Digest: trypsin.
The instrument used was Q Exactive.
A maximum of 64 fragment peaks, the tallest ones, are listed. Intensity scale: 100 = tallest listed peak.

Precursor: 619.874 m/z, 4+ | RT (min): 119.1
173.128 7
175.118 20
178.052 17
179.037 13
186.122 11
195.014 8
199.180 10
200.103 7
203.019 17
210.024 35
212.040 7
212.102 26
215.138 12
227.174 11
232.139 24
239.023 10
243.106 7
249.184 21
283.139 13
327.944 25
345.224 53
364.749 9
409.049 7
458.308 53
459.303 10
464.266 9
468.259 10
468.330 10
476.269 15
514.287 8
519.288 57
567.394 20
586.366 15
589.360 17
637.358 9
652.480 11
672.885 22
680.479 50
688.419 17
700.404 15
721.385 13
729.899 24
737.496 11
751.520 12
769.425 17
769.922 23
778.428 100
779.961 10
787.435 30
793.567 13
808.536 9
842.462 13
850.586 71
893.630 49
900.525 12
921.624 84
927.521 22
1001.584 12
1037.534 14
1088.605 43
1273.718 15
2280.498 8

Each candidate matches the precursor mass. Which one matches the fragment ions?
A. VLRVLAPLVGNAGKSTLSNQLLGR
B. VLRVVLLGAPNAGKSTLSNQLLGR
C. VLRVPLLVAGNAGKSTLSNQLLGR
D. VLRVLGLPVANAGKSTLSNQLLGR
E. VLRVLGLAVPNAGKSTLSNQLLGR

B: VLRVVLLGAPNAGKSTLSNQLLGR. Matched ions (b and y): 15 for A, 23 for B, 15 for C, 16 for D and 19 for E.

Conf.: very strong, 99%
Peak identities:
778.43: y15++
921.62: b9
850.59: b8
519.29: y15+++
458.31: y4
345.22: y3
680.48: b6
893.63: a9
1088.61: y10
787.44: y7
212.10: int PN
232.14: y2
729.90: y14++
769.92: y15-NH3++
672.89: y13++
567.39: b5
175.12: y1
769.43: y7-H2O
700.40: y6
586.37: y5
1273.72: y12
842.46: y17++
793.57: b7
721.39: y14-NH3++
283.14: int APN
900.53: y8
215.14: int TL
1001.58: y9
227.17: int LL
186.12: int GK
468.26: int PNAGK
199.18: int LL-CO
468.33: b4
637.36: y12++
243.11: int NQ